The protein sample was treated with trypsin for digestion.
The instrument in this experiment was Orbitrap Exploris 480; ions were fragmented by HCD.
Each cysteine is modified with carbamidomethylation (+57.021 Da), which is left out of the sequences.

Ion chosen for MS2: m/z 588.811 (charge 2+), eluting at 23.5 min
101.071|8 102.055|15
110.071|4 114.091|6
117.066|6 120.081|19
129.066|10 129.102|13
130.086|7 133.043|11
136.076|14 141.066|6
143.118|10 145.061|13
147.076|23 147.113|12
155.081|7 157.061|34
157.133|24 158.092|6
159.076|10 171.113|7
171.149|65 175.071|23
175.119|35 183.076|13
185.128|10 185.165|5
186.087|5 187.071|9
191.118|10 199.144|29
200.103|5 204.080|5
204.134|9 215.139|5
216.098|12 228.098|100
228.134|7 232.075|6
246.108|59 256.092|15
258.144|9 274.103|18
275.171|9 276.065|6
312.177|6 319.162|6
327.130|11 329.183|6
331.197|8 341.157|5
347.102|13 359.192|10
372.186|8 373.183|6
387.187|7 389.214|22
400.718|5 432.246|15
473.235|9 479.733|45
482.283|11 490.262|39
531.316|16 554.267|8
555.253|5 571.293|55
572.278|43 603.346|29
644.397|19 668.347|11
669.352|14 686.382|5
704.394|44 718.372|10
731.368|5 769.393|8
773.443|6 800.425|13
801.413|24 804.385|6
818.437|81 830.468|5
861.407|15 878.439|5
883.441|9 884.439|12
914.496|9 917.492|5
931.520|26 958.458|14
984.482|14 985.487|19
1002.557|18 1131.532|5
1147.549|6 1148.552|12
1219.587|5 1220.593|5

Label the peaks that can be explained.
mz,ion
228.10,b3-H2O
818.44,y7
246.11,b3
704.39,y6
490.26,y4
157.06,b2-H2O
603.35,y5
931.52,y8
801.41,y7-NH3
157.13,internal-AL-CO
175.07,b2
147.08,a2
389.21,y3
1002.56,y9
669.35,b7-H2O
800.43,y7-H2O
129.10,y1-H2O
216.10,internal-NT
147.11,y1
884.44,b9-H2O
185.13,internal-AL
159.08,internal-SA
359.19,b4
914.50,y8-NH3
275.17,y2
473.24,b5
258.14,y2-NH3
331.20,a4
101.07,imm(Q)
372.19,y3-NH3
228.13,internal-LN
130.09,y1-NH3
329.18,internal-LNT
141.07,internal-SA-H2O
215.14,internal-TL
400.72,y7-H2O++
686.38,y6-H2O

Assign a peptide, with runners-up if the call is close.
SSALNTLTNQK (90%)
Probably mixed in: VVADCAYTNTGEGLHR, charge 3, m/z 588.28; its peaks: y1 175.12, b2 199.14, y2 312.18, y4 482.28, y6 668.35, y7 769.39, y8 883.44, y9 984.48, y10 1147.55